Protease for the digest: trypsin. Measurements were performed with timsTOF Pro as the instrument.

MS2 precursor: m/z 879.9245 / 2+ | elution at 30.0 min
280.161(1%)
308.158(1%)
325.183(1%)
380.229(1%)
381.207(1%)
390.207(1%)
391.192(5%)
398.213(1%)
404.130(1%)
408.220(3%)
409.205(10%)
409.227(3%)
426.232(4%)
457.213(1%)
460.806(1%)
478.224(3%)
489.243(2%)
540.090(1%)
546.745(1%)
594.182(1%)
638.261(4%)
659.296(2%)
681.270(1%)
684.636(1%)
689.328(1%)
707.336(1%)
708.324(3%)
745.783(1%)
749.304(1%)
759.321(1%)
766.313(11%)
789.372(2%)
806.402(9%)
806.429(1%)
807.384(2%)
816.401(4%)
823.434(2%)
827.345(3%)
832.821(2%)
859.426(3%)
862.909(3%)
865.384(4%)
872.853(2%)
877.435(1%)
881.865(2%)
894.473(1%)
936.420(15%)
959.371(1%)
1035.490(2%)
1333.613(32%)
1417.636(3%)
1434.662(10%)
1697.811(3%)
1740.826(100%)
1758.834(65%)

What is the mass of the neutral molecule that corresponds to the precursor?
Mass (neutral) 1757.834 Da, computed as (m/z − 1.00728) × 2.

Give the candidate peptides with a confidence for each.
QPVTPSNVAVQC[+57.0215]SESR
Match probability: 99%

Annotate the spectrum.
y3 = 391.192, y4 = 478.224, y5 = 638.261, y6 = 766.313, y7 = 865.384, y8 = 936.420, y9 = 1035.490, y12 = 1333.613, y13 = 1434.662, b3 = 325.183, b4 = 426.232, b8 = 823.434, b9 = 894.473, y13-NH3 = 1417.636, y15-NH3++ = 807.384, b3-NH3 = 308.158, b4-H2O = 408.220, b4-NH3 = 409.205, b7-NH3 = 707.336, b8-NH3 = 806.402, b9-NH3 = 877.435, precursor = 1758.834

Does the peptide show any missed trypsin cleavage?
Zero missed sites.

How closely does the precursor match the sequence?
Since the calculated m/z is 879.9256, the error works out to -1.3 ppm.

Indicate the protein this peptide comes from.
Zona pellucida sperm-binding protein 3 (LOC113079059, A0A6P6NEP2, Carassius auratus), residues 114 to 129.

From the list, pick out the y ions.
y3, y4, y5, y6, y7, y8, y9, y12 and y13.